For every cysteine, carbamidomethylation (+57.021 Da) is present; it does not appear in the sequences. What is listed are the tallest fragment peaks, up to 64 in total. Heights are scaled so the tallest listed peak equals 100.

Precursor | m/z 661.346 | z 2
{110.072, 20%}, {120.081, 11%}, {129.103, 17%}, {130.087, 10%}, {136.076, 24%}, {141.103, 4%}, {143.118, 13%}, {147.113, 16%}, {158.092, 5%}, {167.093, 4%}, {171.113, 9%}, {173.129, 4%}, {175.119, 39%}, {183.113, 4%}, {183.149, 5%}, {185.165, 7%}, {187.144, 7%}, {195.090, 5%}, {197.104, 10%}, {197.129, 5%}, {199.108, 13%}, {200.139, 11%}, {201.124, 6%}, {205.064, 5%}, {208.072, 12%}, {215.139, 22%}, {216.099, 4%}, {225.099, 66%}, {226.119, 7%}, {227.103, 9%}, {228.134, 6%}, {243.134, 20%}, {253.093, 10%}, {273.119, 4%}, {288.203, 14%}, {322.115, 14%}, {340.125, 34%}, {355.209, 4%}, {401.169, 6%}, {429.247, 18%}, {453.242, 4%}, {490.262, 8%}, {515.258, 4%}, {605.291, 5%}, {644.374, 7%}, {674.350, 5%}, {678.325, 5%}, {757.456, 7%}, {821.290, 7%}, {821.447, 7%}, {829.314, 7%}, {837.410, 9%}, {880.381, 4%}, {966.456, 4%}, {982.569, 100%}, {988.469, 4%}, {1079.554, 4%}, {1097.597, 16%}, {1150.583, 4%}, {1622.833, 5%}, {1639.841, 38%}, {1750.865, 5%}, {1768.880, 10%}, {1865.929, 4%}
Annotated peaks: 175.12 [y1], 288.20 [y2], 644.37 [y5], 757.46 [y6], 982.57 [y8], 1097.60 [y9], 225.10 [b2], 340.13 [b3], 678.33 [b6], 158.09 [y1-NH3], 322.12 [b3-H2O], 197.10 [a2], 200.14 [int. IN-CO], 215.14 [int. LE-CO], 226.12 [int. PQ], 228.13 [int. IN], 243.13 [int. LE], 253.09 [int. HD], 110.07 [Imm-H]
Rank 1: SHDPQINLELR 99%
Chemical formula: C56H92N18O19 | Monoisotopic mass: 1320.6786 Da | Matched intensity: 53% | Backbone bonds with an ion: 6 of 10 | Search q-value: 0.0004 | Precursor neutral mass: 1320.677 Da | Order taken from the database: S1-H2, P4-Q5, N7-E9

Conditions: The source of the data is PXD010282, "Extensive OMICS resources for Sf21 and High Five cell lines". Species in the dataset: Spodoptera frugiperda and Trichoplusia ni. Sample conditions: strain: Sf21; material: cells; extract: tryptic peptides, high pH reversed-phase prefractionated; method: MaxQuant Andromeda peak list, HCD FTMS. For digestion, trypsin was used. Processing: isotope clusters collapsed and converted to charge 1; other peaks left as measured.